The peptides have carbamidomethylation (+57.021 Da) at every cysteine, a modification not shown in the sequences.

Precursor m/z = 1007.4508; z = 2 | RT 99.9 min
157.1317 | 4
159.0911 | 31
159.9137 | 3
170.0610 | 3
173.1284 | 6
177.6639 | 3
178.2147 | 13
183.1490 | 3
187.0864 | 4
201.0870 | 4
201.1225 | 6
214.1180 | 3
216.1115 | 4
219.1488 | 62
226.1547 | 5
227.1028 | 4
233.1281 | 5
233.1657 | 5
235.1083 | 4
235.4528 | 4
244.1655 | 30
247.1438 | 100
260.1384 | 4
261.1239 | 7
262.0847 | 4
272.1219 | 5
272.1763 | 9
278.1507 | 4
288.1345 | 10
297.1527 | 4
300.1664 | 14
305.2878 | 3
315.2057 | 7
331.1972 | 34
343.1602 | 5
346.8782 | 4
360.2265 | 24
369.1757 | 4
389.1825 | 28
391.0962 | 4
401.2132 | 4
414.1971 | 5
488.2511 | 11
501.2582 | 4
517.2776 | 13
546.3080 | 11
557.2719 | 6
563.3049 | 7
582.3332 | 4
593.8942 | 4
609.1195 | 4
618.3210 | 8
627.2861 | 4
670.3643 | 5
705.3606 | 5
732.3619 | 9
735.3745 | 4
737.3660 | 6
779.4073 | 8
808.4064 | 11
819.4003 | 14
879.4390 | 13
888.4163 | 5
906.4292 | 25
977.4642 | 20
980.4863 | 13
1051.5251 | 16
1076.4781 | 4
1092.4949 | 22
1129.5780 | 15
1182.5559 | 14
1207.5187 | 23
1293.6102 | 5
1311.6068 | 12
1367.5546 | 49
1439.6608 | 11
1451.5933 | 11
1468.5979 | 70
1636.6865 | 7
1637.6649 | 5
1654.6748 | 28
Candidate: VFIWTCDDASSNTWSPK
Match confidence: 0.99
Also possible: n/a
Intensity explained: 62%
Bond coverage: 14 of 16
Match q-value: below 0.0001
Measured neutral mass: 2012.887 Da
Annotation:
b2: 247.1438
y13: 1468.5979
a2: 219.1488
y12: 1367.5546
y3: 331.1972
immonium W: 159.0911
y2: 244.1655
y14: 1654.6748
y8: 906.4292
b3: 360.2265
y11: 1207.5187
y10: 1092.4949
y9: 977.4642
y7: 819.4003
y4: 517.2776
b4: 546.3080
internal-WT: 288.1345
y6: 732.3619
y5: 618.3210
y14-H2O: 1636.6865
y14-NH3: 1637.6649
y8-H2O: 888.4163
y2-H2O: 226.1547
internal-WT-CO: 260.1384
internal-TC: 262.0847

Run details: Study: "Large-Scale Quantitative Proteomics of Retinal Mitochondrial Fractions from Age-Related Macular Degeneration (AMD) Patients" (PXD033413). Species sampled: Homo sapiens. Sample conditions: material: retinal pigment epithelium, organelle-enriched fraction; clinical group: no AMD (Minnesota Grading System stage 1). Proteins were cut into peptides with trypsin. Instrument for these spectra: Orbitrap Fusion Lumos.